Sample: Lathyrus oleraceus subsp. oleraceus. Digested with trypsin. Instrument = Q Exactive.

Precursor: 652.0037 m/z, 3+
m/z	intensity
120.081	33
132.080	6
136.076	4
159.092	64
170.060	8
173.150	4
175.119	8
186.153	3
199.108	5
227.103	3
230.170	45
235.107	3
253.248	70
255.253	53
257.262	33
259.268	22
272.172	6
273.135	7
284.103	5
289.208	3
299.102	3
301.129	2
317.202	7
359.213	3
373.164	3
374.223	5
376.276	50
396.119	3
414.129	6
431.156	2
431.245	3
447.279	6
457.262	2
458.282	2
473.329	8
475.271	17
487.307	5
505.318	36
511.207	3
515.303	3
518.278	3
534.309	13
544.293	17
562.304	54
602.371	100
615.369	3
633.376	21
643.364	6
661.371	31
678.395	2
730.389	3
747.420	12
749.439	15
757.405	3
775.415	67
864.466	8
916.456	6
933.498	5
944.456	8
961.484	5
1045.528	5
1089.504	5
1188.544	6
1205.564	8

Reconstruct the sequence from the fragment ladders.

From precursor m/z 652.0037 and charge 3+, the neutral mass comes to 1952.989 Da.

y-ion series, C-terminus onward, starting at 19.018 (water plus a proton):
y1 376.276: +357.258 = K(+229.16)
y2 505.318: +129.042 = E
y3 602.371: +97.053 = P
y4 749.439: +147.068 = F
y5 864.466: +115.027 = D
What is left from the last y ion to MH+: 1089.53 = a stretch of undetermined residues

b series read N-terminus first; origin at a proton (1.007):
b1 317.202: +316.195 = S with the terminal +229.16
b2 374.223: +57.021 = G
b3 475.271: +101.048 = T
b4 562.304: +87.033 = S
b5 661.371: +99.067 = V
b6 775.415: +114.044 = N
b 1205.564: +430.149 = a stretch of undetermined residues

Joining the ladders at b 775.415 and y 864.466: 315.12 = maybe E + W; order not shown

These steps get as far as (+229.16)-SGTSVN<gap 315.12>DFPEK(+229.16), leaving the gaps open.

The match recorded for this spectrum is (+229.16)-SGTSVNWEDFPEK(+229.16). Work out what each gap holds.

WE accounts for the 315.12 gap (calc. 315.122).
Peptide mass: 1952.989 Da (calculated).

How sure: 99%
Identified fragments:
y1	376.276
y2	505.318
y3	602.371
y4	749.439
y5	864.466
b1	317.202
b2	374.223
b3	475.271
b4	562.304
b5	661.371
b6	775.415
b9	1205.564
y2-H2O	487.307
b3-H2O	457.262
b4-H2O	544.293
b5-H2O	643.364
b6-H2O	757.405
b9-NH3	1188.544
a1	289.208
a3	447.279
a4	534.309
a5	633.376
a6	747.420
internal PE-CO	199.108
internal PE	227.103
internal NW-CO	273.135
internal NW	301.129
internal WED	431.156
immonium F	120.081
immonium W	159.092
intact tag	230.170